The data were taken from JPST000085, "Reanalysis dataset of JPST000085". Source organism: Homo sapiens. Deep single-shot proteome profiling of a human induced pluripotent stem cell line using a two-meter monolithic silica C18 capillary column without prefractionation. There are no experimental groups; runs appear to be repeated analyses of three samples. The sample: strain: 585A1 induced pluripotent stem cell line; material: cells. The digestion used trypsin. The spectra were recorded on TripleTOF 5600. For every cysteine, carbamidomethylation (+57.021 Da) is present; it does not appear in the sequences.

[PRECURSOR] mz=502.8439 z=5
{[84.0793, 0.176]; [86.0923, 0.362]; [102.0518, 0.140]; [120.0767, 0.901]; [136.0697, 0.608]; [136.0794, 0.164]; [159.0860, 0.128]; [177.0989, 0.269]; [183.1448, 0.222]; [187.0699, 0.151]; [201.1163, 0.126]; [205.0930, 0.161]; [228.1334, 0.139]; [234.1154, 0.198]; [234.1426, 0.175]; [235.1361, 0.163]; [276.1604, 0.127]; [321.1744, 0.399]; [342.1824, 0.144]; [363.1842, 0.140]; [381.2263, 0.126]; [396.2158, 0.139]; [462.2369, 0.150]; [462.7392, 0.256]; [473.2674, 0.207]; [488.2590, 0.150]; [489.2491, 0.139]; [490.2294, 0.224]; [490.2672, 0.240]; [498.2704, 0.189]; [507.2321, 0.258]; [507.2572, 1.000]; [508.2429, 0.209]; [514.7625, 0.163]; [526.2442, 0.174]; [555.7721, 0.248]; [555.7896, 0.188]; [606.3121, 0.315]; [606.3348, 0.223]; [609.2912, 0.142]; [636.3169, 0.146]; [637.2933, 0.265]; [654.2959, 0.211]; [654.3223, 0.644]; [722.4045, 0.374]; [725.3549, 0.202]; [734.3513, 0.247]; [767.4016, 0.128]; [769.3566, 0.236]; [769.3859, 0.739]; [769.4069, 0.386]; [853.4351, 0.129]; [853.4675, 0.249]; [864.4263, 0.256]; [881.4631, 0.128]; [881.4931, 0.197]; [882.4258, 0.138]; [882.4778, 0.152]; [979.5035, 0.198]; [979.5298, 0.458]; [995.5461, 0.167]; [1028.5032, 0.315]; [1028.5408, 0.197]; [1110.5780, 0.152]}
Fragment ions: 381.2263 (y3 +PHK), 722.4045 (y6 +NAR), 853.4351 (y7 +M), 462.7392 (y8++ +A), 498.2704 (y9++ +A), 555.7721 (y10++ +D), 734.3513 (y13++ +EEV), 769.3859 (y21+++), 609.2912 (b6), 725.3549 (y13-H2O++), 177.0989 (a2), 84.0793 (imm(K-NH3))
Potential peptides:
* GFGFVTYATVEEVDAAMNARPHK, probability 90%
Mods: none | Elemental formula: C112H168N30O34S | Mass error: -9.1 ppm | Matched intensity: 19% | Bond coverage: 9 of 22 | Observed mass: 2509.183 Da | Residues the ladder does not order: G1-F2, G3-T6, Y7-V10, E11-V13, N18-R20, P21-K23